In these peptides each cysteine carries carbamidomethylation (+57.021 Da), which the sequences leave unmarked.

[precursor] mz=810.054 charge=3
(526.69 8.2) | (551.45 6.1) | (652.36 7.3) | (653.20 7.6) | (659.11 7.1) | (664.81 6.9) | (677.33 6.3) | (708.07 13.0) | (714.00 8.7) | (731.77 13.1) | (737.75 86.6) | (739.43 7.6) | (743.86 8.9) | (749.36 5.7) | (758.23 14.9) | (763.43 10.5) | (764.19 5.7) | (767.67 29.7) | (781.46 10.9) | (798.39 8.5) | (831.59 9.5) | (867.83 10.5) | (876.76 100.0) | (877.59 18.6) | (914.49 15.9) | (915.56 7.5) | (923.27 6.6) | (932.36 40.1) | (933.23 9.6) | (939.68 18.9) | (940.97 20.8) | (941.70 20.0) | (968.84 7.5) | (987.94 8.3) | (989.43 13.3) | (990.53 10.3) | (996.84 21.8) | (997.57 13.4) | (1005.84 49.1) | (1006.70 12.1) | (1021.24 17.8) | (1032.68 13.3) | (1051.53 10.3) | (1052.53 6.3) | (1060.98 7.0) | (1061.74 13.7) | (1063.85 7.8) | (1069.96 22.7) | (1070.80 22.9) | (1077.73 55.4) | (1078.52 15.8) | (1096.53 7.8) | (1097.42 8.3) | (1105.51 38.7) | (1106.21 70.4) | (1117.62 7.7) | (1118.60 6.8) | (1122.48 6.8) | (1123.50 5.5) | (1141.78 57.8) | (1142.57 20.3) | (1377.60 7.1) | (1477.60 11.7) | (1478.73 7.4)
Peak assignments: y4 at 551.45 | y6 at 767.67 | y7 at 914.49 | y8 at 1051.53 | y9 at 1122.48 | y12++ at 763.43 | y14++ at 876.76 | y15++ at 940.97 | y16++ at 1005.84 | y17++ at 1069.96 | y17+++ at 714.00 | y18++ at 1105.51 | y18+++ at 737.75 | b6 at 677.33 | b12 at 1377.60 | b13++ at 758.23 | b14++ at 831.59 | b16++ at 939.68 | b17++ at 1021.24 | b18++ at 1077.73 | b19++ at 1141.78 | y17-H2O++ at 1060.98 | y18-H2O++ at 1096.53 | b6-H2O at 659.11 | y7 isotope at 915.56 | y8 isotope at 1052.53 | y9 isotope at 1123.50
Possible peptides:
* SMAEEEPEKFQAHFSEYLKK (prob. 0.99)
Formula: C109H162N26O35S
Calculated monoisotopic mass: 2427.1417 Da
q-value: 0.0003
Neutral mass: 2427.140 Da
Stretches of unproven order: S1-M2, P7-E8, K9-Q11, S15-E16

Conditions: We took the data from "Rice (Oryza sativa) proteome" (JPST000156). Taxon: Oryza sativa. Proteins were digested with trypsin. For these measurements the instrument was LTQ Orbitrap. MS2 resolution: low (0.5 m/z tolerance).